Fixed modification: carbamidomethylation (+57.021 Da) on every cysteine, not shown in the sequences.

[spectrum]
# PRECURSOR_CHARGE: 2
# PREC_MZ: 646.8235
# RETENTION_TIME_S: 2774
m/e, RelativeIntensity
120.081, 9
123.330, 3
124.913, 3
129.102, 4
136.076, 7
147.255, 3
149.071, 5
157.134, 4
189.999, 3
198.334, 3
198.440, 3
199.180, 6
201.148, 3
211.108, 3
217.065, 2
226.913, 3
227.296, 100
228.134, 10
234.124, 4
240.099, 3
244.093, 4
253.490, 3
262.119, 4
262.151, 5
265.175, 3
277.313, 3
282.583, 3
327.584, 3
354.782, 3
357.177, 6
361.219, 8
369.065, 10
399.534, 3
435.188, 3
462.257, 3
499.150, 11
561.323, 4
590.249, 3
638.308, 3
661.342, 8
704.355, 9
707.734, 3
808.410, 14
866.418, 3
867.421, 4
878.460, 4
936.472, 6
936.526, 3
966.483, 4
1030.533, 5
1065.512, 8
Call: LNEQFNWVSR 99%
PTMs: none
Formula: C58H85N17O17
Calculated mass: 1291.6309 Da
Share of listed intensity explained: 24%
Bonds covered: 6 of 9
Residues the ladder does not order: L1-N2, N6-W7, S9-R10
Fragment ions:
* 120.08 = immonium F
* 211.11 = b2-NH3+
* 228.13 = b2+
* 262.15 = y2+
* 357.18 = b3+
* 361.22 = y3+
* 638.31 = precursor-NH3++
* 661.34 = y5+
* 808.41 = y6+
* 936.47 = y7+
* 1065.51 = y8+

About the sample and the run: The sample derives from Homo sapiens. Proteins were subjected to digestion with trypsin. Recorded with HCD fragmentation (instrument: Orbitrap Exploris 480).